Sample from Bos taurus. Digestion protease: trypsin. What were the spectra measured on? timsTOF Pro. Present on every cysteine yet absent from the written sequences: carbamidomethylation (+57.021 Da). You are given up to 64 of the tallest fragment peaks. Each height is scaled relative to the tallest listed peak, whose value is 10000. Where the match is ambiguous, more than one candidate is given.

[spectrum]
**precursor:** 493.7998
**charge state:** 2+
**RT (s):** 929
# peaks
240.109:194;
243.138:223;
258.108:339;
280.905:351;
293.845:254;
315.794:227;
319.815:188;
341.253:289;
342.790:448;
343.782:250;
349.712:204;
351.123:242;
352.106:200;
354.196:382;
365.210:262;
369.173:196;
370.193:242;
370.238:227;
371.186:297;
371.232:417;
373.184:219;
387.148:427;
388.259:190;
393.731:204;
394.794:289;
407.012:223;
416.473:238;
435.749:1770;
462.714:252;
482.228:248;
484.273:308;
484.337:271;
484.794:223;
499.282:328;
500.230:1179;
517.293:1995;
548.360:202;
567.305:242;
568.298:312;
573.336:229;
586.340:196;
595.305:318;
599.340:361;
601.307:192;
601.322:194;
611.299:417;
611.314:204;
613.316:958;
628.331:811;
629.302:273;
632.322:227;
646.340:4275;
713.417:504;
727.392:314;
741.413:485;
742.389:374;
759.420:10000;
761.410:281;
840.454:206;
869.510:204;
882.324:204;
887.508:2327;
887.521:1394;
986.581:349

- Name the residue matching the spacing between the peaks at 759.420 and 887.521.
  The two peaks differ by 128.101; this matches lysine (K), residue mass 128.095.

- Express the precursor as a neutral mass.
  985.585 Da [(m/z − 1.00728) × 2].

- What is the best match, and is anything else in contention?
  VKLEEQLK, strong

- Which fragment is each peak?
  y6 759.420
y5 646.340
y4 517.293
y7-NH3++ 435.749
y7 887.521
LEEQ internal 500.230
y5-H2O 628.331
y6-H2O 741.413
EEQ internal 387.148
y3-NH3 371.232
y6-NH3 742.389
b5 599.340
p 986.581
EQ internal 258.108
y4-H2O 499.282
b6 727.392
b3 341.253
y5-NH3 629.302
p-H2O++ 484.794
y7-H2O 869.510
y3 388.259

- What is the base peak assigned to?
  Identity of m/z 759.420: y6 - the last 6 residues (LEEQLK), charge 1+.

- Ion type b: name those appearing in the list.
  b3, b5 and b6.

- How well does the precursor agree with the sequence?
  The m/z should be 493.7977 in theory, so the error is +4.3 ppm.